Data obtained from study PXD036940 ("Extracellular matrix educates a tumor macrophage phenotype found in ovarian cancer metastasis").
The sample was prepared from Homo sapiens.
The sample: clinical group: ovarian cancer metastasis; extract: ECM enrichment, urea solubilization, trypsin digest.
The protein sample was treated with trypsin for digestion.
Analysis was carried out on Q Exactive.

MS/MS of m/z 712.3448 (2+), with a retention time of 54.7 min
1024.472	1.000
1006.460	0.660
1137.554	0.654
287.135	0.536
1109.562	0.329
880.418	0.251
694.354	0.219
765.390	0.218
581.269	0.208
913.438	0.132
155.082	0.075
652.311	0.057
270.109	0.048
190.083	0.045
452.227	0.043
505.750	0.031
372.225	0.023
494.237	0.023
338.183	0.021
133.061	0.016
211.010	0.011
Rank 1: LSHNELADSGIPGN, near certain, 99%
Chemical formula: C59H94N18O23 | Calculated mass: 1422.6739 Da | Mass error: +0.8 ppm | Matched intensity: 94% | Protein match: Lumican (LUM, P51884) | Species: Homo sapiens | Precursor neutral mass: 1422.675 Da | Specificity: one end was not made by the enzyme | Order not fixed by the main ion series: L1-H3, S9-G10
Peak identities: 133.061 [y1] | 155.082 [PG internal] | 190.083 [y2] | 270.109 [y3-NH3] | 287.135 [y3] | 338.183 [b3] | 452.227 [b4] | 494.237 [HNEL internal] | 581.269 [b5] | 694.354 [b6] | 765.390 [b7] | 880.418 [b8] | 1006.460 [b10-H2O] | 1024.472 [b10] | 1109.562 [a11] | 1137.554 [b11]